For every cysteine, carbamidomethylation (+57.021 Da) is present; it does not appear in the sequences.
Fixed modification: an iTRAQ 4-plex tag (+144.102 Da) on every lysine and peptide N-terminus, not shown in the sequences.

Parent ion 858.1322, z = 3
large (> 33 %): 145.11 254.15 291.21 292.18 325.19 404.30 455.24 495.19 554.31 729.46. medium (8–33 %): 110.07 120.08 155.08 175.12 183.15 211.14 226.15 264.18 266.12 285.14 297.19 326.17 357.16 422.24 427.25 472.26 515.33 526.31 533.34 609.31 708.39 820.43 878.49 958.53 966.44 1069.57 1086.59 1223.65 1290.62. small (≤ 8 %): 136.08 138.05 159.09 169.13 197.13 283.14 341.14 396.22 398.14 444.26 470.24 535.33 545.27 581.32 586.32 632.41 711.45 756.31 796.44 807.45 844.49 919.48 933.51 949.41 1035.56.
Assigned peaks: y5 at 729.46; b2 at 455.24; y1 at 291.21; b3 at 554.31; b1 at 292.18; HQND internal at 495.19; y2 at 404.30; PIN internal at 325.19; intact tag at 145.11; VPG internal at 254.15; a3 at 526.31; y3 at 533.34; Imm-H at 110.07; PG internal at 155.08; PVE internal at 326.17; y3-H2O at 515.33; b5 at 708.39; PI-CO internal at 183.15; a1 at 264.18; b7 at 878.49; a2 at 427.25; y7 at 958.53; PI internal at 211.14; PINF internal at 472.26; HQ internal at 266.12; y8-NH3 at 1069.57; y8 at 1086.59; y9 at 1223.65; Imm-F at 120.08; FH internal at 285.14; PINFH internal at 609.31; PGVAP internal at 422.24; b6 at 807.45; y6 at 844.49; y4 at 632.41; Imm-Y at 136.08; VP internal at 197.13; VP-CO internal at 169.13; y5-H2O at 711.45; PGVAPI internal at 535.33; APIN internal at 396.22
Peptide: FYVPGVAPINFHQNDPVEIK 0.99
Chemical formula: C116[13C]6H182N28[15N]2O31; Precursor error: +0.7 ppm; Bond coverage: 15 of 19; Source protein: Transmembrane 9 superfamily member 4 (Tm9sf4, Q8BH24); Protein positions: 24-43; Measured neutral mass: 2571.375 Da; Specificity: one end was not made by the enzyme; Order not shown by the fragments: P4-G5, P8-F11

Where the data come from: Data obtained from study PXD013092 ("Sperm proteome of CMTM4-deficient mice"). The sample was taken from Mus musculus. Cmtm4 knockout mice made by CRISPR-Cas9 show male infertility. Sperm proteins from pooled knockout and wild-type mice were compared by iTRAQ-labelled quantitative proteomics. Recorded for this sample: material: sperm; itraq mix: Cmtm4 knockout and wild type. The digesting enzyme was trypsin. Acquisition was done on Q Exactive.